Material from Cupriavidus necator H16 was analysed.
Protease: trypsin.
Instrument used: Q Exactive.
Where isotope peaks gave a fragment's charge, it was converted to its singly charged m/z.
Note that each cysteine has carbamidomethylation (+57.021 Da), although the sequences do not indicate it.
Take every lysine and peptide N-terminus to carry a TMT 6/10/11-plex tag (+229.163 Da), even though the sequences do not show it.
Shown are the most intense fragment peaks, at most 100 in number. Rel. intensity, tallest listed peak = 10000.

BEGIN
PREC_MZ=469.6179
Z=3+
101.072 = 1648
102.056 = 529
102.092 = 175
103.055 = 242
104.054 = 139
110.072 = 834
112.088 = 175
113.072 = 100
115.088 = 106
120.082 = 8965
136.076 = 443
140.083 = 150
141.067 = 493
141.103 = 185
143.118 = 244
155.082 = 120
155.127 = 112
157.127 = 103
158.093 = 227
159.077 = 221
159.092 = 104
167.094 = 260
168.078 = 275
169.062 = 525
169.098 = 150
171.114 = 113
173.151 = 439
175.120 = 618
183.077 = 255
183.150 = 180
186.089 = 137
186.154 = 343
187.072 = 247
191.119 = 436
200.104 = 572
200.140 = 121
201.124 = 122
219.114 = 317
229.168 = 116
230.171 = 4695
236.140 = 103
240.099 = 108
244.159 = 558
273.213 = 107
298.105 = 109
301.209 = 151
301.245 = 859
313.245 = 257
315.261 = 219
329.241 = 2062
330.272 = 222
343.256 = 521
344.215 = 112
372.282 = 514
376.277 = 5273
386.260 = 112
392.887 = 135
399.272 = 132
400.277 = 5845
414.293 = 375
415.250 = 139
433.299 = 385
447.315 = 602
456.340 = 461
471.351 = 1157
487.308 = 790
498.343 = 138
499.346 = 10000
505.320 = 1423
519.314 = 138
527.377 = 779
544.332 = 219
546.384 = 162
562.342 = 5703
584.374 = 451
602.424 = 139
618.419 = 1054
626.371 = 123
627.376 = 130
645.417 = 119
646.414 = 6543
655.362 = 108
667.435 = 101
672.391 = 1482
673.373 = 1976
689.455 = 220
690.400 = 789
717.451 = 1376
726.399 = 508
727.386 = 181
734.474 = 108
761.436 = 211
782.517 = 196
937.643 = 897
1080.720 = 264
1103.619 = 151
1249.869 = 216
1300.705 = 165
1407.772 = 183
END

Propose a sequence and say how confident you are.
VAVFAQGEK, almost certain

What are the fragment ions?
imm Q: 101.072
imm E: 102.056
imm F: 120.082
internal-AV-CO: 143.118
internal-QG-CO: 158.093
internal-GE-CO: 159.077
internal-GE-H2O: 169.062
internal-AV: 171.114
internal-QG: 186.089
internal-GE: 187.072
internal-FA-CO: 191.119
internal-AQ: 200.104
internal-FA: 219.114
intact tag: 230.171
y2-H2O^2: 244.159
a1: 301.245
b1: 329.241
a2: 372.282
y1: 376.277
b2: 400.277
a3: 471.351
y2-H2O: 487.308
b3: 499.346
y2: 505.320
y3-H2O: 544.332
y3: 562.342
a4: 618.419
b4: 646.414
y4-H2O: 672.391
y4-NH3: 673.373
a5: 689.455
y4: 690.400
b5: 717.451
y5: 761.436

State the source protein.
Large ribosomal subunit protein uL1 (rplA, Q0K603), residues 75 to 83.

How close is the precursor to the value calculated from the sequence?
theoretical_mz=469.6184; error=-1.2 ppm.